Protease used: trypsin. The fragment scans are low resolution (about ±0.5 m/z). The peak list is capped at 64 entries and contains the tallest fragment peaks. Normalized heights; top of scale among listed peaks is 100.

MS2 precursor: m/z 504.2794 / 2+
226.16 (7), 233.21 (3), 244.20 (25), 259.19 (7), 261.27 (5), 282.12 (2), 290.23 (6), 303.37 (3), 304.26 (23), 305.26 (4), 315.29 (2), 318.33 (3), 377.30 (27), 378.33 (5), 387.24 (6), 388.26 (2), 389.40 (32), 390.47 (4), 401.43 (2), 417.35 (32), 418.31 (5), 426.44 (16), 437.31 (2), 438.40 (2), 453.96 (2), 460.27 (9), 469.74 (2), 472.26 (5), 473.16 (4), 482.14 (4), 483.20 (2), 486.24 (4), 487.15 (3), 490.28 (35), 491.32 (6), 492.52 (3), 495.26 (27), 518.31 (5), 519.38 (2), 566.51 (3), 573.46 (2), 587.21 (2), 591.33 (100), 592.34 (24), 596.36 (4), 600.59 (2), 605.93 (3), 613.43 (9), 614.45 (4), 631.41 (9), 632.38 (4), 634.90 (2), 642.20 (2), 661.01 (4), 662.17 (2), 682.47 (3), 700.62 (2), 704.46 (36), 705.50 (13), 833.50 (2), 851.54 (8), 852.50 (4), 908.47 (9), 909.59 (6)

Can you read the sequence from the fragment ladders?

A neutral mass of 1006.544 Da follows from the precursor at m/z 504.2794 with charge 2+.

y ladder as read from the C-terminus, with water plus a proton (19.018) as the base:
y2 290.23: +271.21 = maybe D + R; order not shown
y3 377.30: +87.07 = S
y4 490.28: +112.98 = L/I
y5 591.33: +101.05 = T
y6 704.46: +113.13 = L/I
y7 851.54: +147.08 = F
y8 908.47: +56.93 = G
MH+ exceeds the last y ion by 99.08, corresponding to V

Reading from the N-terminal end, the b series starts at a proton (1.007):
b? 304.26: +303.25 = maybe F + R, or M(+15.99) + R; order not shown
b? 417.35: +113.09 = L/I
b? 518.31: +100.96 = T
b? 631.41: +113.10 = L/I
Gap between the last b ion and the whole peptide (MH+, less water): 358.13 = an unread stretch

So far the sequence reads VGFLTLS<gap 271.21>, with masses in place of the unread parts. L is written for L/I.

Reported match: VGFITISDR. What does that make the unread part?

DR accounts for the 271.21 gap (calc. 271.128).
Total: 1006.545 Da calculated, 1006.544 Da from the precursor.

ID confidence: secure, 99%
What each peak is:
  290.23 y2
  304.26 b3
  377.30 y3
  378.33 y3 isotope
  417.35 b4
  418.31 b4 isotope
  426.44 y7²⁺
  472.26 y4-H2O
  490.28 y4
  491.32 y4 isotope
  495.26 precursor-H2O²⁺
  518.31 b5
  519.38 b5 isotope
  573.46 y5-H2O
  591.33 y5
  592.34 y5 isotope
  613.43 b6-H2O
  614.45 b6-H2O isotope
  631.41 b6
  632.38 b6 isotope
  704.46 y6
  705.50 y6 isotope
  851.54 y7
  852.50 y7 isotope
  908.47 y8
  909.59 y8 isotope